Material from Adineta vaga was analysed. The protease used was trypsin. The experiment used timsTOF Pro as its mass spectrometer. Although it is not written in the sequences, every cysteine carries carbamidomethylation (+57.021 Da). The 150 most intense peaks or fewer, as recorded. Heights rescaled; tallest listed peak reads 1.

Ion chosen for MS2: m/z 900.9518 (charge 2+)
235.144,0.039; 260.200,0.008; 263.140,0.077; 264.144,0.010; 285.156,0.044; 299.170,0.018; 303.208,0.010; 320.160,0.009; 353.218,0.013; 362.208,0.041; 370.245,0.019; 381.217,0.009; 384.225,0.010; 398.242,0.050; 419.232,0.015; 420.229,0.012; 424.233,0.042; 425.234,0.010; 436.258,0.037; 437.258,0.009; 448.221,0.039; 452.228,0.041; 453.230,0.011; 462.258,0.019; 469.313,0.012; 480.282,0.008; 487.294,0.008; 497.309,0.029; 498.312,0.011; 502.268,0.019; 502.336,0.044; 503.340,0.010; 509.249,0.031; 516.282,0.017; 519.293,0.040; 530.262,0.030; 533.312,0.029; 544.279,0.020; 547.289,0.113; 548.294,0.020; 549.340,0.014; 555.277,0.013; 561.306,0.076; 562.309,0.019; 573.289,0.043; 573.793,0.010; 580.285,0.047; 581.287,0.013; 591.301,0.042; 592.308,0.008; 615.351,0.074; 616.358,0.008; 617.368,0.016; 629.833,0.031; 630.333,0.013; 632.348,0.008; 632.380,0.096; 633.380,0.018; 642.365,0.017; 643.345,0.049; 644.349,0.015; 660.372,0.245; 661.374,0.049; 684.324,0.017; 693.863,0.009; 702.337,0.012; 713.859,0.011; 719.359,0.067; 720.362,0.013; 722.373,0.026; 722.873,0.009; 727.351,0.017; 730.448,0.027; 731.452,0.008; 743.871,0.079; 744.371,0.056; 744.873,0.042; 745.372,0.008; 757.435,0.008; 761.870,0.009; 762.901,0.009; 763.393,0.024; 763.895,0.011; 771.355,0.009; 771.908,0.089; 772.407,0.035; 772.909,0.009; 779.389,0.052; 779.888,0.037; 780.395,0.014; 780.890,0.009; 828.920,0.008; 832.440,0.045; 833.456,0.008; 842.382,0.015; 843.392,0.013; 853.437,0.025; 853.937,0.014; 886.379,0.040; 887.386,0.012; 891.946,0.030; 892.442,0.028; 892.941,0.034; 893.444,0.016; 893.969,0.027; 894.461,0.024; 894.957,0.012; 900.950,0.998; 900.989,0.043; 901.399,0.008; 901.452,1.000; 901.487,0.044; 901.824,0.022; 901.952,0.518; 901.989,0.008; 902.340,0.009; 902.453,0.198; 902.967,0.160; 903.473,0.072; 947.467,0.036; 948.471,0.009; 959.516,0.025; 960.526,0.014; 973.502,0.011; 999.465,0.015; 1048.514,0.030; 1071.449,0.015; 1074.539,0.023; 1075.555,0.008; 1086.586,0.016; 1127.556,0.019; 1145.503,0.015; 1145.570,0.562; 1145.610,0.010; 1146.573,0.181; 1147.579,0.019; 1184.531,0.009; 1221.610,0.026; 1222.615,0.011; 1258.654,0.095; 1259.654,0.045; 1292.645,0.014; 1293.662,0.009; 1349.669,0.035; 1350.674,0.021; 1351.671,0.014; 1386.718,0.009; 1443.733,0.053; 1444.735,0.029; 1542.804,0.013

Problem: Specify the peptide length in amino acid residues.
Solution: A total of 17 residues.

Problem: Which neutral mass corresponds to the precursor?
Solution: Subtract 1.00728 from the m/z and multiply the result by 2: 1799.889 Da.

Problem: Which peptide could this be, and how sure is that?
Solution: SGVAHGAFDNDIDTLLR [secure]

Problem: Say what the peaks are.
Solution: a(5) = 424.233, a(5) iso1 = 425.234, b(5) = 452.228, b(5) iso1 = 453.230, y(4) = 502.336, y(4) iso1 = 503.340, b(6) = 509.249, b(7) = 580.285, b(7) iso1 = 581.287, y(5) = 617.368, b(8) = 727.351, y(6) = 730.448, y(6) iso1 = 731.452, y(13) 2+ = 743.871, y(13) 2+ iso1 = 744.371, y(13) 2+ iso2 = 744.873, y(13) 2+ iso3 = 745.372, y(14) 2+ = 779.389, y(14) 2+ iso1 = 779.888, y(14) 2+ iso2 = 780.395, y(14) 2+ iso3 = 780.890, y(15) 2+ = 828.920, b(9) = 842.382, b(9) iso1 = 843.392, precursor-H2O 2+ = 891.946, precursor-H2O 2+ iso1 = 892.442, precursor-H2O 2+ iso2 = 892.941, precursor-H2O 2+ iso3 = 893.444, precursor 2+ = 900.950, precursor 2+ iso1 = 901.452, precursor 2+ iso2 = 901.952, precursor 2+ iso3 = 902.453, y(8) = 959.516, y(8) iso1 = 960.526, b(11) = 1071.449, y(9) = 1074.539, b(12) = 1184.531, y(10) = 1221.610, y(10) iso1 = 1222.615, y(11) = 1292.645, y(12) = 1349.669, y(12) iso1 = 1350.674, y(12) iso2 = 1351.671

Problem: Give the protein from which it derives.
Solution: Propionyl-CoA carboxylase beta chain, mitochondrial (BJG266_LOCUS34615, A0A815GTJ7, Adineta steineri), residues 248 to 264 (other genes whose proteins hold it: 1).

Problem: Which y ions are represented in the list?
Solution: y4, y5, y6, y8, y9, y10, y11, y12, y13, y14 and y15.

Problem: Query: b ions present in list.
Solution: b5, b6, b7, b8, b9, b11 and b12.